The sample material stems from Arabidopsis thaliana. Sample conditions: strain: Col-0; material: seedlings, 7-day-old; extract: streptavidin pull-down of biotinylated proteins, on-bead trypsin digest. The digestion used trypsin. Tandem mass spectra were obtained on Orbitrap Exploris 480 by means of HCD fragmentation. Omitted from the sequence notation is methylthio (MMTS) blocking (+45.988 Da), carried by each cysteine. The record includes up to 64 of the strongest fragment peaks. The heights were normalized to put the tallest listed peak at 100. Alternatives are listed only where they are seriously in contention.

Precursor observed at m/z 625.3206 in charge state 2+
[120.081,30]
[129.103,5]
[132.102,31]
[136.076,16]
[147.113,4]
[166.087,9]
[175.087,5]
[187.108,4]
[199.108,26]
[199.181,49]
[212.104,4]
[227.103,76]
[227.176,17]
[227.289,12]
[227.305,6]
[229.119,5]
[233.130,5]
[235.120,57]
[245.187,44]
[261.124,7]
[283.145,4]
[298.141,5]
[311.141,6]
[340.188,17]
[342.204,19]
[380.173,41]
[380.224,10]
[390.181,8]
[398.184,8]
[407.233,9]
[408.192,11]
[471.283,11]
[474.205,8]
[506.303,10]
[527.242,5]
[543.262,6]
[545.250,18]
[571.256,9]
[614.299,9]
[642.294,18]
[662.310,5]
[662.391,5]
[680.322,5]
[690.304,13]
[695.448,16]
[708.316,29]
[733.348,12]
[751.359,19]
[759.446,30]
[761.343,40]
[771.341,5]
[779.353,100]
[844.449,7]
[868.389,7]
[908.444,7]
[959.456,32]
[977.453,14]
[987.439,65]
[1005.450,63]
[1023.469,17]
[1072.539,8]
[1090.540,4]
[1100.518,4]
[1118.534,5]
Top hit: LLDCPGVVM[+15.9949]LK
Assignment confidence: 99%
Competing matches: none in contention
Mods: oxidation on M9
Molecular formula: C54H96N12O15S3
Calculated mass: 1248.6280 Da
Precursor mass error: -1.1 ppm
Bonds covered: 7 of 10
Order not shown by the fragments: G6-V7, M9-L10
Ions assigned: y1-H2O (129.103), y1 (147.113), a2 (199.181), b2 (227.176), b3 (342.204), y7 2+ (380.224), y3 (407.233), y4 (506.303), y6 (662.391), y7-CH4SO (695.448), y7 (759.446), y8-CH4SO (844.449), y8 (908.444), y9 (1023.469), y10-H2O (1118.534)